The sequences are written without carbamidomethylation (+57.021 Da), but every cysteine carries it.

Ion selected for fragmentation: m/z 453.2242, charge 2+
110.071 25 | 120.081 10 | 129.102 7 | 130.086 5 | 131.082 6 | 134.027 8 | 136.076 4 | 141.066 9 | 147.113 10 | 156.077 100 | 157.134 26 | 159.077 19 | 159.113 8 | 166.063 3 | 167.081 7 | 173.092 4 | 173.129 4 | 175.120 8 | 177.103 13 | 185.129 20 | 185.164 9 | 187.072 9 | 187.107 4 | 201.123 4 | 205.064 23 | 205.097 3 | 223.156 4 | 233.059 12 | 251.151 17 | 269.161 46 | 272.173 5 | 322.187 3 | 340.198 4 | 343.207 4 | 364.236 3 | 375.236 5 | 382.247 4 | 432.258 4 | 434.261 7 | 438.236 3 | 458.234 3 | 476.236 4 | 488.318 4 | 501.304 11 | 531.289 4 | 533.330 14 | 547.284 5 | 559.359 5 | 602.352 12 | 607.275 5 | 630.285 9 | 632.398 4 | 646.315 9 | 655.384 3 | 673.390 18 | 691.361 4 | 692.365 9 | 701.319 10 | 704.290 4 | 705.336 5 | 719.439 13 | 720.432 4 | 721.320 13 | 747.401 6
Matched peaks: [(157.134, "a2"), (185.129, "b2"), (721.320, "y6"), (147.113, "y1"), (129.102, "y1-H2O"), (607.275, "y5"), (130.086, "y1-NH3"), (476.236, "y4"), (704.290, "y6-NH3")]
Interpretation: ALNMAEEK
Estimated confidence: 90%
Modifications: none | Elemental formula: C37H64N10O14S | Calculated monoisotopic mass: 904.4324 Da | Mass error: +1.6 ppm | Bond coverage: 4 of 7 | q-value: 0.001 | Protein match: Glycogen debranching enzyme isoform X2 (agla, A0AC58H2E3) | Location: 1401-1408 | Protein's organism: Danio rerio

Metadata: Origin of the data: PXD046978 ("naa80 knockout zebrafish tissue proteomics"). organism=Danio rerio. Sample conditions: material: gut; genotype: wild type. Digest: trypsin. Fragment spectra were generated by HCD and measured on Orbitrap Exploris 480.